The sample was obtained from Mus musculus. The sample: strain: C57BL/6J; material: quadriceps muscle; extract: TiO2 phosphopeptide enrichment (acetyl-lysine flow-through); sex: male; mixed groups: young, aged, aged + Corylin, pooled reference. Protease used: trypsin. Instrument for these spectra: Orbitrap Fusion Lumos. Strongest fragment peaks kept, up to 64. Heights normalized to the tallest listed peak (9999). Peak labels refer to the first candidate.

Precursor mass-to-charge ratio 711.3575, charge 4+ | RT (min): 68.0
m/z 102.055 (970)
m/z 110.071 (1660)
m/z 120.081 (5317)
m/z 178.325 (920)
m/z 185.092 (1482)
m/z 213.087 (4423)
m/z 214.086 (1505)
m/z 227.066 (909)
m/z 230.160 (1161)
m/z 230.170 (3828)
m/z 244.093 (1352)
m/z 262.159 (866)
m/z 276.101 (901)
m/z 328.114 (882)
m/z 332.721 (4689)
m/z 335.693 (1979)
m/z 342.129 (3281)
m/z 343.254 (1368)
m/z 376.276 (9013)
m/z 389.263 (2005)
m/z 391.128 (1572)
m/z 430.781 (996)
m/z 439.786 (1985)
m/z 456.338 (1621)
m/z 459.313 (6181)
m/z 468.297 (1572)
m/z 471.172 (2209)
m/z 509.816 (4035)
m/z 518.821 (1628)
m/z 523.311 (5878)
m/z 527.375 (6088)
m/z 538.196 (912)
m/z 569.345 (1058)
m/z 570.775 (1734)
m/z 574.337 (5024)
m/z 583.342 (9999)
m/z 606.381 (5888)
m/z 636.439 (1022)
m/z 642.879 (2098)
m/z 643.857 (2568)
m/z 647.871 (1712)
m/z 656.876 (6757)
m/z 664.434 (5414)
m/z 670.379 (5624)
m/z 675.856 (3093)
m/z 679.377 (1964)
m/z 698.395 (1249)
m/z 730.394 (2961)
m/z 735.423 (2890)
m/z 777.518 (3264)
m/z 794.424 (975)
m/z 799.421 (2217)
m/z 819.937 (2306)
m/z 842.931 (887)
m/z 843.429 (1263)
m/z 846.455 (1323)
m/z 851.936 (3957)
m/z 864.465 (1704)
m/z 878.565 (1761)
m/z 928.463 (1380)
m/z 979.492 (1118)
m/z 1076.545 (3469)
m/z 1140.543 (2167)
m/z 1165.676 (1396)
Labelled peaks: y1+ +K[TMT6plex] = 376.276; y2+ +M[Oxidation] = 523.311; y2++ = 262.159; y3+ +F = 670.379; y3++ = 335.693; y4+ +E = 799.421; y5+ +E = 928.463; y7+ +PD = 1140.543; y7++ = 570.775; b1+ +[TMT6plex]-I = 343.254; b2+ +L = 456.338; b3+ +A = 527.375; b4+ +H = 664.434; b4++ = 332.721; b5+ +L = 777.518; b5++ = 389.263; b6+ +T = 878.565; b6++ = 439.786; b7++ +G = 468.297; b8++ +T = 518.821; b9+ +E = 1165.676; b9++ = 583.342; b10++ +F = 656.876; b11++ +M[Oxidation] = 730.394; b12++ +Q = 794.424; b13++ +D = 851.936; y2-CH4SO+ = 459.313; y2-CH4SO++ = 230.160; y3-CH4SO+ = 606.381; y4-CH4SO+ = 735.423; y5-CH4SO+ = 864.465; y6-CH4SO+ = 979.492; y7-CH4SO+ = 1076.545; b6-H2O++ = 430.781; b8-H2O++ = 509.816; b9-H2O++ = 574.337; b10-H2O++ = 647.871; b13-H2O++ = 842.931; b13-NH3++ = 843.429; a4+ = 636.439; int(DP-CO) = 185.092; int(DP) = 213.087; int(QD) = 244.093; int(M[Oxidation]Q) = 276.101; int(DPD) = 328.114; int(PDE) = 342.129; int(M[Oxidation]QD) = 391.128; int(PDEE) = 471.172; int(FM[Oxidation]QD) = 538.196; E immonium = 102.055; H immonium = 110.071; F immonium = 120.081; whole tag = 230.170
Top candidate: [TMT6plex]-ILAHLTGTEFM[Oxidation]QDPDEEFM[Oxidation]K[TMT6plex]
Assignment confidence: high
Other possibilities: -
PTMs: a TMT 6/10/11-plex tag on the N-terminus, oxidation on M11, oxidation on M19 and a TMT 6/10/11-plex tag on K20 | Formula: C120[13C]8H198N26[15N]2O40S2 | Calculated monoisotopic mass: 2841.3971 Da | Protein: PDZ and LIM domain protein 7 (Pdlim7, Q3TJD7) | Taxon: Mus musculus | Observed mass: 2841.401 Da | Order not shown by the fragments: P14-D15